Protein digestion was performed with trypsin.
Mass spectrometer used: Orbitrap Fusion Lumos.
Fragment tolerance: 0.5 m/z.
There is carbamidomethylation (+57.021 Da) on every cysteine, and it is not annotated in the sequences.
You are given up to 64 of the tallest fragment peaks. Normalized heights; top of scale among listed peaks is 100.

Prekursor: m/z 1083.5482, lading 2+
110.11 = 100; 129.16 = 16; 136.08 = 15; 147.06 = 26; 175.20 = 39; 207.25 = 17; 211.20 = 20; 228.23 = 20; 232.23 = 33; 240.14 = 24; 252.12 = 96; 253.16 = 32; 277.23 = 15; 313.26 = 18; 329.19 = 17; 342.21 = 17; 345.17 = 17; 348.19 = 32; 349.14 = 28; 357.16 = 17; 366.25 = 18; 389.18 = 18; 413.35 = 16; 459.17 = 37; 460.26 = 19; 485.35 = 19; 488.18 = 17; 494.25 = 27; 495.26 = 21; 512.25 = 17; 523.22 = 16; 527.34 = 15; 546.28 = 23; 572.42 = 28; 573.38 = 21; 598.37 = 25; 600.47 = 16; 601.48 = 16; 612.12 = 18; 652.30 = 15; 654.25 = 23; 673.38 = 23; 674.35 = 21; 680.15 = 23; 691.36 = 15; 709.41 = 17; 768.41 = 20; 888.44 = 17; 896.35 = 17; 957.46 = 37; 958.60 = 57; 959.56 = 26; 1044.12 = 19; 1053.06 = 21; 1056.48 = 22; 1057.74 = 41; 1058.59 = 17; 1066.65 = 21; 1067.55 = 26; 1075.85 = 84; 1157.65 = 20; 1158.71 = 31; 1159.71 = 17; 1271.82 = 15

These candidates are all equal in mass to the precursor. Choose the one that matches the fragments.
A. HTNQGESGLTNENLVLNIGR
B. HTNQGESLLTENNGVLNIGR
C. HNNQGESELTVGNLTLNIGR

Option C.

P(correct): 99%
Interpreted peaks: [(175.20, "y1"), (232.23, "y2"), (252.12, "b2"), (345.17, "y3"), (348.19, "b3-H2O"), (366.25, "b3"), (459.17, "y4"), (494.25, "b4"), (523.22, "a5"), (572.42, "y5"), (652.30, "a6"), (673.38, "y6"), (680.15, "b6"), (768.41, "y7-H2O"), (896.35, "b8"), (957.46, "y9"), (1056.48, "y10"), (1157.65, "y11")]